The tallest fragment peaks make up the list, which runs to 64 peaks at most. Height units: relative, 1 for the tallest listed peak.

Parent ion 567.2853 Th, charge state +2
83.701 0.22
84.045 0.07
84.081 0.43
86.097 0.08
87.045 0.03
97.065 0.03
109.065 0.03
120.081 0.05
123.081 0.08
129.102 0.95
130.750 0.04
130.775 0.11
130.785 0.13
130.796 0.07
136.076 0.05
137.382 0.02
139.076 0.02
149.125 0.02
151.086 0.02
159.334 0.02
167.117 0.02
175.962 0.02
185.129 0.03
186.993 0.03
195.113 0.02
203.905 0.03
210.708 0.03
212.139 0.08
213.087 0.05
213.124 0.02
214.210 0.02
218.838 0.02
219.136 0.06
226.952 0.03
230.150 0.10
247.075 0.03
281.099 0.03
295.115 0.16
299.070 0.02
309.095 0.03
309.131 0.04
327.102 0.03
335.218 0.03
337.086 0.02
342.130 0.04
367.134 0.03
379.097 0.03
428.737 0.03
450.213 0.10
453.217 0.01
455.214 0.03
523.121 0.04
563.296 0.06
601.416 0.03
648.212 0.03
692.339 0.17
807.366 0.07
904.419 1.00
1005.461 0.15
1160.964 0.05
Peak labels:
450.213	y4
563.296	y5
692.339	y6
807.366	y7
904.419	y8
1005.461	y9
230.150	b2
212.139	b2-18
213.124	b2-17
342.130	internal PDE
455.214	internal PDEI
84.045	immonium E-18
84.081	immonium K-17
86.097	immonium L/I
Peptide matches: {"KTPDEIMSGR": "99%"}
Error: +1.2 ppm
Share of listed intensity explained: 45%
Cleavages seen: 6 of 9
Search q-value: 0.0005
Precursor neutral mass: 1132.556 Da
Order not shown by the fragments: M7-R10

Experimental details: The sample is from Homo sapiens. Conditions of this sample: material: leukemic blasts; clinical group: acute myeloid leukemia; extract: MHC class I peptides. These are peptides measured without any protease digest. Data were collected on Q Exactive HF.